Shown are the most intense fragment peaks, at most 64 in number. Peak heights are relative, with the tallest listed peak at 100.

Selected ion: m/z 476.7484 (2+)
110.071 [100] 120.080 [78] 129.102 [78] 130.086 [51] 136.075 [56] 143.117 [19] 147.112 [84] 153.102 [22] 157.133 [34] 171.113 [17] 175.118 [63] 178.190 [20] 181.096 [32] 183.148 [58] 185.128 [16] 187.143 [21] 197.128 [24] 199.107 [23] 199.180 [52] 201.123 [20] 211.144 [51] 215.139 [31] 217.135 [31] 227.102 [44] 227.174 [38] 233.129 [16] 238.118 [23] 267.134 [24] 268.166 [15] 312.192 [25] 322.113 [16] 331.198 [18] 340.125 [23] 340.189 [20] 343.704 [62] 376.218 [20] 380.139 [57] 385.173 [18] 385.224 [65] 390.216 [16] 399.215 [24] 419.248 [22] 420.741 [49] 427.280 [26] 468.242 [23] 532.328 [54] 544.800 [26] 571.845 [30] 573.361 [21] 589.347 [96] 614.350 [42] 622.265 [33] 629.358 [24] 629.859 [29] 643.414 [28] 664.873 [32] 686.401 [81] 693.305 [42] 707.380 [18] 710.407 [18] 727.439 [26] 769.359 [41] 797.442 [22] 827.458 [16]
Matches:
1. C[Pyro-carbamidomethyl]VHLEALK - moderate
Observed mass: 951.482 Da
Annotation: 110.071: immonium H | 129.102: y1-18 | 130.086: y1-17 | 147.112: y1 | 380.139: b3 | 468.242: precursor-17^2 | 573.361: y5 | 622.265: b5 | 693.305: b6

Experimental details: Sampled organism(s): Homo sapiens. Sample conditions: material: retinal pigment epithelium, organelle-enriched fraction; clinical group: early AMD (Minnesota Grading System stage 2). Proteins were digested with trypsin. Instrument used: Orbitrap Fusion Lumos.